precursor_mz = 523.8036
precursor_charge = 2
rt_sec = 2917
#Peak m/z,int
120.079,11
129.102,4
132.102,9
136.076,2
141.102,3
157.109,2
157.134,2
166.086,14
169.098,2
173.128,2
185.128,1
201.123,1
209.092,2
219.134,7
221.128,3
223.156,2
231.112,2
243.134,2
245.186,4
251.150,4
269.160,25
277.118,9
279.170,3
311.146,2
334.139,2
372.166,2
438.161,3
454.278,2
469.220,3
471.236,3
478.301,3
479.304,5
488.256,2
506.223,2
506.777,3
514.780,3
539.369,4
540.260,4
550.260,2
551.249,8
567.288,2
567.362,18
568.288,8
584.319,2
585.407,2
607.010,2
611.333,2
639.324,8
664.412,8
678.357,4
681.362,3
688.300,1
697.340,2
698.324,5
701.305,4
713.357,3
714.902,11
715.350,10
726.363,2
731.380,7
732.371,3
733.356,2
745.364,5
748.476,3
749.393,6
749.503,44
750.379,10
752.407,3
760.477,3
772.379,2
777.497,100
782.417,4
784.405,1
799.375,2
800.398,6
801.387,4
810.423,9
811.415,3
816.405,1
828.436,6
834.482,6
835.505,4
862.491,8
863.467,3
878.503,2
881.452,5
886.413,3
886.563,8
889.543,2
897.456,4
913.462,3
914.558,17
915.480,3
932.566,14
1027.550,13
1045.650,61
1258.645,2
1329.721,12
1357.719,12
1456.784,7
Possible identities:
1. NPSYIRAIL, probability 0.90
Modified residues: none
Theoretical neutral mass: 1045.5920 Da
Explained intensity: 9%
Bonds covered: 7 of 8
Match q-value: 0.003
From protein: Tetratricopeptide repeat protein 1 (TTC1, Q99614)
Position in protein: 185-193
Residues the ladder does not order: I5-R6
Identified fragments:
132.102: y1
245.186: y2
585.407: y5
748.476: y6
835.505: y7
932.566: y8
731.380: b6
914.558: y8-H2O
784.405: b7-H2O
136.076: imm Y
Likely also present: APAYHVIEF [z=2] - y1 166.086, b2 169.098, b5 540.260, b6 639.324, b7 752.407, b8 881.452

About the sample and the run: The sample derives from Homo sapiens. The sample: strain: C1R.B*07:02; material: B-lymphoblastoid cells; genotype: transfected with HLA-B*07:02; treatment: uninfected; extract: HLA class I peptides immunopurified with W6/32 antibody; fraction: pool 3. Keep in mind that nobody digested this sample with a protease before measuring it. The instrument used was Q Exactive.